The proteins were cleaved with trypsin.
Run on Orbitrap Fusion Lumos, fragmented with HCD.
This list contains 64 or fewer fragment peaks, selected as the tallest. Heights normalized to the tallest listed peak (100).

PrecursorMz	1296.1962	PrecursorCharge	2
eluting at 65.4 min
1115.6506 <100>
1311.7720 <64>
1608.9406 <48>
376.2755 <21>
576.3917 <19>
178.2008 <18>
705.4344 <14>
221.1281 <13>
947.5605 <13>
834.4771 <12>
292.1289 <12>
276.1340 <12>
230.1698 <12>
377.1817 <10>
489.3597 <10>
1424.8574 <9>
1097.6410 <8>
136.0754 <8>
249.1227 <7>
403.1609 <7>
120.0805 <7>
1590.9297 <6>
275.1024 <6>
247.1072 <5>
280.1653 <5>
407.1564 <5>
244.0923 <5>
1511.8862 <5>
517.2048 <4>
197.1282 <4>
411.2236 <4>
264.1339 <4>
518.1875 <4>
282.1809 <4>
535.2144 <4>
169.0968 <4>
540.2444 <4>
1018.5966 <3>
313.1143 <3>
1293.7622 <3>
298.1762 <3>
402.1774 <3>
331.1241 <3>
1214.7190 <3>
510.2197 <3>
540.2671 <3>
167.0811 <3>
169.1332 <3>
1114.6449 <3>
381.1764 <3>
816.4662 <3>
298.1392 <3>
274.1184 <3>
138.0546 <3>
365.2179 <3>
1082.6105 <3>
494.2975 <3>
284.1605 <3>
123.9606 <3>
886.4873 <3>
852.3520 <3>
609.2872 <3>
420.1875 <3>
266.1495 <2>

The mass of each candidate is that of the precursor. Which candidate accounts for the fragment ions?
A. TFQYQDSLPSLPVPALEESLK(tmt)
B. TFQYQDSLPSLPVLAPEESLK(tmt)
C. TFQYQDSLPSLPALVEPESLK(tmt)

A, sequence TFQYQDSLPSLPVPALEESLK(tmt).

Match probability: 0.99
Peak annotations: 376.2755 = y1 | 489.3597 = y2 | 576.3917 = y3 | 705.4344 = y4 | 834.4771 = y5 | 947.5605 = y6 | 1018.5966 = y7 | 1115.6506 = y8 | 1214.7190 = y9 | 1311.7720 = y10 | 1424.8574 = y11 | 1511.8862 = y12 | 1608.9406 = y13 | 249.1227 = b2 | 377.1817 = b3 | 540.2444 = b4 | 816.4662 = y5-H2O | 1097.6410 = y8-H2O | 1293.7622 = y10-H2O | 1590.9297 = y13-H2O | 852.3520 = b7-H2O | 221.1281 = a2 | 169.0968 = int(PA) | 169.1332 = int(PV-CO) | 197.1282 = int(PV) | 244.0923 = int(QD) | 264.1339 = int(QY-CO) | 276.1340 = int(FQ) | 280.1653 = int(SLP-H2O) | 282.1809 = int(PAL) | 292.1289 = int(QY) | 298.1762 = int(SLP) | 313.1143 = int(QDS-H2O) | 331.1241 = int(QDS) | 365.2179 = int(PVPA) | 407.1564 = int(YQD) | 411.2236 = int(PALE) | 420.1875 = int(QYQ) | 494.2975 = int(PSLPV) | 535.2144 = int(QYQD) | 540.2671 = int(PALEE) | 120.0805 = imm(F) | 136.0754 = imm(Y) | 230.1698 = whole tag